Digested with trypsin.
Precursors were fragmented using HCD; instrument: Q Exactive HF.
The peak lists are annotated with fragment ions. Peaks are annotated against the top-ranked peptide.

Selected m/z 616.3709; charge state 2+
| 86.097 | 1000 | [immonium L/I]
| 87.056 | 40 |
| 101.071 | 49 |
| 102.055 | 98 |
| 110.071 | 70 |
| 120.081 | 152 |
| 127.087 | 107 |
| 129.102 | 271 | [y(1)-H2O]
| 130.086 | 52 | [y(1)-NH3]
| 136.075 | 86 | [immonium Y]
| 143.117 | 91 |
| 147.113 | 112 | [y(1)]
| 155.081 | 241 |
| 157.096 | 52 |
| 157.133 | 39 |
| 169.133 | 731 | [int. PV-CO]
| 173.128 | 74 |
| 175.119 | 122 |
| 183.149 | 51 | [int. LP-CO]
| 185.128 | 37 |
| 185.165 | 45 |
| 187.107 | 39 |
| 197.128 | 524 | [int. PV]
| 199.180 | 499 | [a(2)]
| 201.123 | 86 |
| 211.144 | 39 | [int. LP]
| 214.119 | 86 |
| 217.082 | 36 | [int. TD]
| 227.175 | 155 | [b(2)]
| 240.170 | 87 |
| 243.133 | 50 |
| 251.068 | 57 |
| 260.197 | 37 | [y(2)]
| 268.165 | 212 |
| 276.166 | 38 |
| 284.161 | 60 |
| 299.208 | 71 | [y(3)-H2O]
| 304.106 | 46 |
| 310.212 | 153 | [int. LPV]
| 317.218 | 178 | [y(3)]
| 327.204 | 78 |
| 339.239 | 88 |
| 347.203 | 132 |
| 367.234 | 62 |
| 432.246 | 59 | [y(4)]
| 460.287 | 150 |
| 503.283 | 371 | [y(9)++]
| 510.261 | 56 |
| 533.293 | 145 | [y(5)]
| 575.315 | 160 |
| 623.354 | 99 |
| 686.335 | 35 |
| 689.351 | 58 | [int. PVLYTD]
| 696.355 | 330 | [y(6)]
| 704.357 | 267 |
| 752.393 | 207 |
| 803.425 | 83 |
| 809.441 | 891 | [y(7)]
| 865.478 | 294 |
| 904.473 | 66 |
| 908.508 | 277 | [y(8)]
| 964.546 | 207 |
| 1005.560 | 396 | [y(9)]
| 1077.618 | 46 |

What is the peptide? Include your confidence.
LLPVLYTDGLK
Confidence in the match: 99%
Alternatives: n/a

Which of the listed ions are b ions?
b2.

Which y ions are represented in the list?
y1, y2, y3, y4, y5, y6, y7, y8 and y9.

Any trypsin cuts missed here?
It has none.